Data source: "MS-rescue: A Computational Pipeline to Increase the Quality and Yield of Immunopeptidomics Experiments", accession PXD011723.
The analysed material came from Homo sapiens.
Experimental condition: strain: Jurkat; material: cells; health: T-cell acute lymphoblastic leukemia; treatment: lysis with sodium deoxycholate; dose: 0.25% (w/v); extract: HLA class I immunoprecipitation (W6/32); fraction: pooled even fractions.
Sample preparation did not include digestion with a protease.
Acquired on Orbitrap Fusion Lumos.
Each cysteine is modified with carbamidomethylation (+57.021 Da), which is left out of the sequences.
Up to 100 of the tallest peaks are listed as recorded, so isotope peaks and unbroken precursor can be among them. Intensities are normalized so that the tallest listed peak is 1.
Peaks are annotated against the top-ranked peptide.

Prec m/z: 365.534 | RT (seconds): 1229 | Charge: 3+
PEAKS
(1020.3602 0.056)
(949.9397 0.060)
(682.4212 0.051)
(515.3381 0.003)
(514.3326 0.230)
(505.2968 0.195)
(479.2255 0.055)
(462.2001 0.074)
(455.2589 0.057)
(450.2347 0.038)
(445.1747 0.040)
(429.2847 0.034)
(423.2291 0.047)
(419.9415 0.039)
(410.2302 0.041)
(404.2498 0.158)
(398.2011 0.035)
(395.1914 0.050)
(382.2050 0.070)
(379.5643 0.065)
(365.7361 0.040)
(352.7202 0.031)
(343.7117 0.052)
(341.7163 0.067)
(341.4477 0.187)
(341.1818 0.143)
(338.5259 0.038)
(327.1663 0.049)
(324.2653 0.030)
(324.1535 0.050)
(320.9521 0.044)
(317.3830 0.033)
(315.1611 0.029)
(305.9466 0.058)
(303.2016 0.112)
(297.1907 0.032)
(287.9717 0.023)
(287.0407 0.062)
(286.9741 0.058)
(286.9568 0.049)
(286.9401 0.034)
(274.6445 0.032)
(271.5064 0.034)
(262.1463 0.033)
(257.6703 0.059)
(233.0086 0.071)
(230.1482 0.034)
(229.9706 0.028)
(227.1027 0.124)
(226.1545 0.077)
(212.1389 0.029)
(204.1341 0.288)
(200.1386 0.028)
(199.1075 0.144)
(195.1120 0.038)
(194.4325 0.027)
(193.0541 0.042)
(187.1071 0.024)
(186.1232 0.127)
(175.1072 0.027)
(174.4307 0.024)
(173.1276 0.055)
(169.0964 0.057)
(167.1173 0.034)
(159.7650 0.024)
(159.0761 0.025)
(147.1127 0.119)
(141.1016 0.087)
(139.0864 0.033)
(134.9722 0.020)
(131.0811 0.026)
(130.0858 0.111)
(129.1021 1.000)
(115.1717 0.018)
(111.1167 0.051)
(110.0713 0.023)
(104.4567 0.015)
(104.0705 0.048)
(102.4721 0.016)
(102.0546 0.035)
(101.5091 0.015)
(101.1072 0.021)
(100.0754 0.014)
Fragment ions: 147.1127 [y1 +K], 204.1341 [y2 +G], 303.2016 [y3 +V], 404.2498 [y4 +T], 505.2968 [y5 +T], 352.7202 [y7^2+ +AK], 410.2302 [y8^2+ +D], 462.2001 [b4], 129.1021 [y1-H2O], 130.0858 [y1-NH3], 186.1232 [y2-H2O], 187.1071 [y2-NH3], 343.7117 [y7-H2O^2+], 212.1389 [b2-CH4SO], 327.1663 [b3-CH4SO], 398.2011 [b4-CH4SO], 445.1747 [b4-NH3], 101.1072 [a1]
Leading candidate: KM(+15.99)DAKTTVGK - 0.99
PTMs: oxidation on M2 | Formula: C45H83N13O16S | Calculated monoisotopic mass: 1093.5801 Da | Explained intensity: 44% | Bond coverage: 8 of 9 | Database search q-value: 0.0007 | Precursor neutral mass: 1093.580 Da | Stretches of unproven order: K1-M2